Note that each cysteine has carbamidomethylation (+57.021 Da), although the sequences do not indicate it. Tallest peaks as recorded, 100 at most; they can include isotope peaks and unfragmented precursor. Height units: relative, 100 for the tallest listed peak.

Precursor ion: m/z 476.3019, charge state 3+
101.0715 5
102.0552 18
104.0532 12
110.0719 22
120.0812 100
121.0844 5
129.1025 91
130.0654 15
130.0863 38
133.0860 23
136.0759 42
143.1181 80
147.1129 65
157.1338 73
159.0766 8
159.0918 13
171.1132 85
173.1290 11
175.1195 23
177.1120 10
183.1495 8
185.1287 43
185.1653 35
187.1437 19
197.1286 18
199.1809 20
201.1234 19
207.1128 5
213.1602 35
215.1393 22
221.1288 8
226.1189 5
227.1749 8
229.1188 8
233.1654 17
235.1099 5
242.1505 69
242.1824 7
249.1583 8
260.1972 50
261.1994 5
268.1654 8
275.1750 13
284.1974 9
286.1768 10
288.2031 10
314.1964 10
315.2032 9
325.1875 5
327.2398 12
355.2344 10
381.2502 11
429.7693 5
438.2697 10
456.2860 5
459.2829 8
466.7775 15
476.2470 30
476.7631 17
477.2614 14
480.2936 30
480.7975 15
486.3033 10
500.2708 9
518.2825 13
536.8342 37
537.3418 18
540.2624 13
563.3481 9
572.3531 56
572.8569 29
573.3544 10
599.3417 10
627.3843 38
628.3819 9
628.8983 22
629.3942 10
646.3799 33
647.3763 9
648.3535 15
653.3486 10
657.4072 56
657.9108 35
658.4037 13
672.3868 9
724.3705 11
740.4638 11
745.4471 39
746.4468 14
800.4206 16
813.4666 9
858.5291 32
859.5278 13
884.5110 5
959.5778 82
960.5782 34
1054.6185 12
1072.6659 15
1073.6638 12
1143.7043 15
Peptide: LGLALTLVKEELK
Est. probability: 99%
Modified residues: none
Elemental formula: C66H119N15O19
Theoretical neutral mass: 1425.8807 Da
Precursor error: +2.2 ppm
Bonds covered: 11 of 12
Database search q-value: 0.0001
Neutral mass: 1425.884 Da
Order not shown by the fragments: none
Interpreted peaks: imm E (102.0552) | y1-H2O (129.1025) | y1-NH3 (130.0863) | a2 (143.1181) | y1 (147.1129) | int. LA-CO (157.1338) | b2 (171.1132) | int. LA (185.1287) | int. LV-CO (185.1653) | int. LT-CO (187.1437) | int. LT-H2O (197.1286) | int. LV (213.1602) | int. LT (215.1393) | int. GLA (242.1505) | y2 (260.1972) | y2 13C (261.1994) | int. ALT-H2O (268.1654) | b3 (284.1974) | int. ALT (286.1768) | a4 (327.2398) | b4 (355.2344) | y7++ (429.7693) | y8++ (480.2936) | y8++ 13C (480.7975) | y4-H2O (500.2708) | y4 (518.2825) | y9++ (536.8342) | y10-H2O++ (563.3481) | y10++ (572.3531) | y10++ 13C (572.8569) | y10++ 13C2 (573.3544) | y11++ (628.8983) | y11++ 13C (629.3942) | y5 (646.3799) | y12++ (657.4072) | y12++ 13C (657.9108) | y6 (745.4471) | y6 13C (746.4468) | y7 (858.5291) | y7 13C (859.5278) | y8 (959.5778) | y8 13C (960.5782) | y9 (1072.6659) | y9 13C (1073.6638) | y10 (1143.7043)

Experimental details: The proteins were cleaved with trypsin.